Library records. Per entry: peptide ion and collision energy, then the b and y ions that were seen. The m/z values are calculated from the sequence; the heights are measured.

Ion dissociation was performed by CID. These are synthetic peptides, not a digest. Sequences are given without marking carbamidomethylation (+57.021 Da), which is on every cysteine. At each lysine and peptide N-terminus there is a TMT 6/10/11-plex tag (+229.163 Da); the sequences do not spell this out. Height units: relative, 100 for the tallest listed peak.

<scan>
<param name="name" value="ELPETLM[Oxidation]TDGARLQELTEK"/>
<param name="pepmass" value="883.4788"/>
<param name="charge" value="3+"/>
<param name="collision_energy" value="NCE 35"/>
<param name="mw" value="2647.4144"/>
<mzs>359.213 376.276 472.297 687.401 719.450 848.493 868.956 1089.070 1089.635 1137.080 1145.612 1245.736 1275.634</mzs>
<intensities>6 6 12 100 6 6 12 12 18 6 6 12 12</intensities>
<assignment>"b1" "y1" "b2" "y10^2" "y4" "y5" "y13^2" "y17^2" "y7" "b18^2" "y18^2" "y8" "b9"</assignment>
</scan>

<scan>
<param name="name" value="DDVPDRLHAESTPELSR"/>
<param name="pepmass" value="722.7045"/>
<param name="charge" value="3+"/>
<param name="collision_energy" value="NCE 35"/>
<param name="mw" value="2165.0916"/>
<mzs>262.151 301.169 345.197 375.235 459.730 460.224 464.240 504.278 520.782 559.292 563.778 589.312 601.330 624.830 656.345 689.352 698.371 702.378 732.868 755.884 771.372 783.391 789.410 804.410 831.918 853.945 896.439 911.458 918.453 927.473 952.981 989.490 996.497 1126.549 1239.633</mzs>
<intensities>1 4 17 14 5 58 10 3 2 19 6 9 15 7 4 35 47 26 4 3 29 11 22 10 5 100 45 14 9 1 8 13 16 6 6</intensities>
<assignment>"y2" "y5^2" "b1" "y3" "y8^2" "b2" "b6^2" "y4" "b7^2" "b3" "y10^2" "b8^2" "y5" "b9^2" "b4" "b10^2" "y12^2" "y6" "b11^2" "y13^2" "b5" "b12^2" "y7" "y14^2" "b13^2" "y15^2" "b14^2" "y16^2" "y8" "b6" "b15^2" "y9" "b16^2" "y10" "y11"</assignment>
</scan>

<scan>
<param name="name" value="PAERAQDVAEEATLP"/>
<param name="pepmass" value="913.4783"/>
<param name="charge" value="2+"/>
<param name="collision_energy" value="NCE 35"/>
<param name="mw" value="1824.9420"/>
<mzs>499.267 548.801 648.841 713.362 714.852 748.881 754.441 799.405 855.947 882.500 997.526 1096.595 1167.632 1296.675 1496.754 1597.802</mzs>
<intensities>5 1 4 11 3 22 1 76 100 5 4 3 1 3 1 1</intensities>
<assignment>"b7^2" "b8^2" "b10^2" "b11^2" "y13^2" "b12^2" "b5" "b13^2" "b14^2" "b6" "b7" "b8" "b9" "b10" "b12" "b13"</assignment>
</scan>

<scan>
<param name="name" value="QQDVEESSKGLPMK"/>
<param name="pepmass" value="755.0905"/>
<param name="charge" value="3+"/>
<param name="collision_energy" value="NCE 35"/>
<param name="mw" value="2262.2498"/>
<mzs>358.229 359.230 376.276 486.287 507.316 566.370 601.314 604.369 609.886 653.402 700.383 717.453 745.399 773.909 774.474 782.444 829.425 830.451 831.979 878.978 889.492 944.498 953.521 958.468 1045.500 1132.532 1218.764 1546.811 1659.895</mzs>
<intensities>7 7 34 9 2 7 55 93 11 39 14 34 41 20 39 7 25 82 100 7 14 20 34 18 50 2 5 2 5</intensities>
<assignment>"b1" "y4^2" "y1" "b2" "y2" "y6^2" "b3" "y3" "y7^2" "y8^2" "b4" "y4" "b9^2" "b10^2" "y5" "y10^2" "b5" "b11^2" "y11^2" "b12^2" "y12^2" "b13^2" "y13^2" "b6" "b7" "b8" "y7" "b10" "b11"</assignment>
</scan>

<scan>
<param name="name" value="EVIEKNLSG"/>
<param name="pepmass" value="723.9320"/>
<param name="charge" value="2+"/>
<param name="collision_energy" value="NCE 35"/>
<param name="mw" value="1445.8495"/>
<mzs>359.213 458.281 529.337 544.829 571.365 586.358 642.900 686.416 700.408 747.456 876.499 989.583 1057.666 1088.651 1171.709</mzs>
<intensities>37 31 28 2 24 100 99 57 38 33 29 39 2 40 2</intensities>
<assignment>"b1" "b2" "b5^2" "y8^2" "b3" "b6^2" "b7^2" "b8^2" "b4" "y5" "y6" "y7" "b5" "y8" "b6"</assignment>
</scan>

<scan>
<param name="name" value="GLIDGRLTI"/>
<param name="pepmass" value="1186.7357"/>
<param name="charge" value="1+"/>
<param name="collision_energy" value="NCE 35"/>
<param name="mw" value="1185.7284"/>
<mzs>400.276 502.335 513.360 559.356 628.387 674.383 685.408 787.467 841.509 900.551 954.593 1055.641</mzs>
<intensities>4 1 6 100 28 4 2 1 21 2 5 32</intensities>
<assignment>"b2" "y4" "b3" "y5" "b4" "y6" "b5" "y7" "b6" "y8" "b7" "b8"</assignment>
</scan>

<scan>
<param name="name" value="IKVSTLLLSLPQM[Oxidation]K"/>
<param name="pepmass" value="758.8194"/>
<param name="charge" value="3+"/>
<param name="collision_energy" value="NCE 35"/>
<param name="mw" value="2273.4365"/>
<mzs>343.254 374.715 376.276 431.257 550.876 607.418 651.370 663.960 707.476 738.439 748.422 861.507 948.539 950.091 966.602 1061.623</mzs>
<intensities>13 27 13 7 27 80 20 73 100 27 93 7 27 13 13 7</intensities>
<assignment>"b1" "y4^2" "y1" "y5^2" "b6^2" "b7^2" "y3" "b8^2" "b9^2" "y11^2" "y4" "y5" "y6" "b13^2" "y13^2" "y7"</assignment>
</scan>

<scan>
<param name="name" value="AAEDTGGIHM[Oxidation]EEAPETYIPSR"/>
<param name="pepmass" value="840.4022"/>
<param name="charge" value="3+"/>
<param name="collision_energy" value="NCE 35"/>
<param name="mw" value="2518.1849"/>
<mzs>359.204 472.288 501.287 541.277 614.795 616.314 635.351 679.316 717.362 736.399 743.838 774.383 779.356 788.359 892.404 901.923 942.928 944.489 952.446 962.494 1009.960 1024.459 1033.531 1081.548 1162.574 1291.616 1438.652 1557.705</mzs>
<intensities>30 10 7 40 17 47 7 27 3 13 70 7 93 23 13 3 7 53 40 100 7 17 33 57 20 20 10 3</intensities>
<assignment>"y3" "y4" "b3" "b9^2" "b10^2" "b4" "y5" "b11^2" "b5" "y6" "b12^2" "b6" "b13^2" "y13^2" "b15^2" "y16^2" "b16^2" "b8" "y17^2" "y8" "y18^2" "b17^2" "y9" "b9" "y10" "y11" "y12" "b13"</assignment>
</scan>

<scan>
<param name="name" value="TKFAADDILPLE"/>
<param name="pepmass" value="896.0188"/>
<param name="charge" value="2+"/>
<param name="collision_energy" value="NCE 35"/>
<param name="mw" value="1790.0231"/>
<mzs>358.197 471.281 546.826 604.340 660.882 717.424 765.950 822.492 835.544 906.581 977.618 1092.645 1207.672 1320.756 1433.840</mzs>
<intensities>10 3 11 36 43 100 14 21 2 1 2 4 4 8 37</intensities>
<assignment>"y3" "y4" "b6^2" "b7^2" "b8^2" "b9^2" "b10^2" "b11^2" "b3" "b4" "b5" "b6" "b7" "b8" "b9"</assignment>
</scan>

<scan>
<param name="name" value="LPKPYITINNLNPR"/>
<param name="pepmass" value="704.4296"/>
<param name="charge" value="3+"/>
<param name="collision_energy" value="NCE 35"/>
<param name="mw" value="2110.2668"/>
<mzs>272.172 343.254 386.215 399.286 447.812 499.299 529.344 585.886 609.336 613.342 636.410 657.862 692.952 727.385 749.974 797.565 806.995 836.491 840.469 863.537 885.017 894.618 920.558 941.516 969.085 1054.600 1170.765 1217.664 1314.716 1612.983</mzs>
<intensities>3 18 10 11 1 4 13 16 3 5 16 3 8 10 7 4 16 2 7 7 100 1 19 23 3 4 1 1 14 2</intensities>
<assignment>"y2" "b1" "y3" "b3^2" "b4^2" "y4" "b5^2" "b6^2" "y10^2" "y5" "b7^2" "y11^2" "b8^2" "y6" "b9^2" "b3" "b10^2" "y12^2" "y7" "b11^2" "y13^2" "b4" "b12^2" "y8" "b13^2" "y9" "b6" "y10" "y11" "b10"</assignment>
</scan>

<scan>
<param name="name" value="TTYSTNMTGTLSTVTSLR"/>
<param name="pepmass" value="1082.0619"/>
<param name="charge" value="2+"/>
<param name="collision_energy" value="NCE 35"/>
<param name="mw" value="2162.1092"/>
<mzs>331.218 375.235 432.266 476.283 489.285 568.320 575.351 595.329 676.399 682.361 690.861 741.385 763.431 783.409 784.901 866.433 876.515 897.452 916.957 977.563 1028.492 1034.584 1129.540 1135.632 1186.561 1266.672 1287.609 1380.715 1400.693 1481.763 1487.725 1568.795 1687.841 1731.858 1788.889 1832.906 1989.005</mzs>
<intensities>4 4 11 7 15 4 7 19 11 19 7 7 22 19 7 7 26 33 19 15 100 44 15 37 11 22 15 26 11 22 11 41 11 19 15 15 7</intensities>
<assignment>"b1" "y3" "b2" "y4" "y9^2" "y11^2" "y5" "b3" "y6" "b4" "y13^2" "y14^2" "y7" "b5" "y15^2" "y16^2" "y8" "b6" "y17^2" "y9" "b7" "y10" "b8" "y11" "b9" "y12" "b10" "y13" "b11" "y14" "b12" "y15" "b14" "y16" "b15" "y17" "b17"</assignment>
</scan>

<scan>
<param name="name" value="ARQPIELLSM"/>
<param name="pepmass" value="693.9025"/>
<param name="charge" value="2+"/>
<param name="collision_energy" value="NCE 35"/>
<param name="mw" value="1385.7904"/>
<mzs>237.090 301.207 350.174 398.256 457.308 463.258 519.319 575.861 585.367 619.377 682.420 795.504 802.438 924.546 1037.630 1086.598 1150.715</mzs>
<intensities>3 1 1 4 3 41 37 100 5 63 1 4 1 9 12 1 9</intensities>
<assignment>"y2" "b1" "y3" "b5^2" "b2" "y4" "b7^2" "b8^2" "b3" "b9^2" "b4" "b5" "y7" "b6" "b7" "y9" "b8"</assignment>
</scan>